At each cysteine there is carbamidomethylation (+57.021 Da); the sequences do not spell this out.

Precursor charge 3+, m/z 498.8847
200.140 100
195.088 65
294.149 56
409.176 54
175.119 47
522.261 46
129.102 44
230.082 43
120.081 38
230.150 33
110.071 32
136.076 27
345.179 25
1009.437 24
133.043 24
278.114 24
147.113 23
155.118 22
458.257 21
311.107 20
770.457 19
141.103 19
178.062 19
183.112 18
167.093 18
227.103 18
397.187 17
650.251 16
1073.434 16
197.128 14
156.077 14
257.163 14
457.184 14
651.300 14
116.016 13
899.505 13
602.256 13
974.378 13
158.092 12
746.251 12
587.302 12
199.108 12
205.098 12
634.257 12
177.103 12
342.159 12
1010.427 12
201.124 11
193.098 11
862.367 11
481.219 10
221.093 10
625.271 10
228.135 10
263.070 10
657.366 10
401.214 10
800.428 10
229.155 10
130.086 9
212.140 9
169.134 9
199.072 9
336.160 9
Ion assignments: 147.11 is y1 | 294.15 is y2 | 409.18 is y3 | 522.26 is y4 | 651.30 is y5 | 1073.43 is y8 | 634.26 is y10++ | 228.14 is b2 | 129.10 is y1-H2O | 130.09 is y1-NH3 | 230.15 is y2-CH4SO | 345.18 is y3-CH4SO | 587.30 is y5-CH4SO | 862.37 is y7-CH4SO | 1009.44 is y8-CH4SO | 602.26 is y10-CH4SO++ | 200.14 is a2 | 257.16 is a3 | 342.16 is internal GHF | 457.18 is internal GHFD | 110.07 is H immonium | 120.08 is F immonium | 133.04 is C(cam) immonium
Best candidate: NIGHFDCEIDM(ox)K - 99%
PTMs: oxidation on M11
Monoisotopic mass: 1493.6279 Da
Precursor error: +2.9 ppm
Backbone bonds with an ion: 7 of 11
Protein: adenosylhomocysteinase (ahcy, Q803T5)
Position in protein: 299-310
Neutral mass: 1493.632 Da
Specificity: one end was not made by the enzyme

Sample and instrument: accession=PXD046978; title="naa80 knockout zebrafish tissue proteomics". The sample originates from Danio rerio. Zebrafish carrying CRISPR knockout alleles of naa80, the actin N-terminal acetyltransferase, were used to test whether Naa80 acetylates actins in vivo. Skeletal muscle, heart and gut from wild-type, heterozygous and homozygous (two allele) adult fish were analysed by shotgun proteomics to read actin N-terminal acetylation status. Conditions of this sample: material: gut; genotype: wild type. Enzymatic digestion was performed using trypsin. Instrument = Orbitrap Exploris 480; fragmentation = HCD.